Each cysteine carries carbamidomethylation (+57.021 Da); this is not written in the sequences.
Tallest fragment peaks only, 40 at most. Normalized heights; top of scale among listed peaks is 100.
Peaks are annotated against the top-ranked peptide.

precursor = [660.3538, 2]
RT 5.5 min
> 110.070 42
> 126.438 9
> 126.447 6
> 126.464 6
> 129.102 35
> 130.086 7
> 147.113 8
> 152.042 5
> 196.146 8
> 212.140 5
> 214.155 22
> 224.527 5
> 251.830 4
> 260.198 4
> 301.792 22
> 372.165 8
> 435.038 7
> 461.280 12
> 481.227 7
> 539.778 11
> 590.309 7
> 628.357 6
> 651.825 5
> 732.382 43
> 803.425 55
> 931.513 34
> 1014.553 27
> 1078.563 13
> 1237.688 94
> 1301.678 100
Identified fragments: y8 at 803.425, y7 at 732.382, y1-H2O at 129.102, y9 at 931.513, y10-CH4SO at 1014.553, a2 at 214.155, y10 at 1078.563, y4 at 461.280, y10 2+ at 539.778, y1 at 147.113, b3-NH3 at 372.165, y1-NH3 at 130.086, y5 at 590.309, prec-CH4SO 2+ at 628.357, y2 at 260.198
Rank 1: QIM(ox)KAAAESNLK
ID confidence: 99%
Error: +1.2 ppm
Share of listed intensity explained: 47%
Species: Sordaria macrospora
Precursor neutral mass: 1318.693 Da
Residues whose order the peaks leave open: Q1-I2, S9-N10

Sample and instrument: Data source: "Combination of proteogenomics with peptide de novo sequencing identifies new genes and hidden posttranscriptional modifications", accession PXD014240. Taxonomy: Sordaria macrospora. Sample details: strain: R19027 (wild type); genotype: wild type; genome: PRJNA391581; material: mycelium; time: 7 days; medium: BMM liquid medium; method: trypsin digestion, pH 8. Digestion was done with trypsin.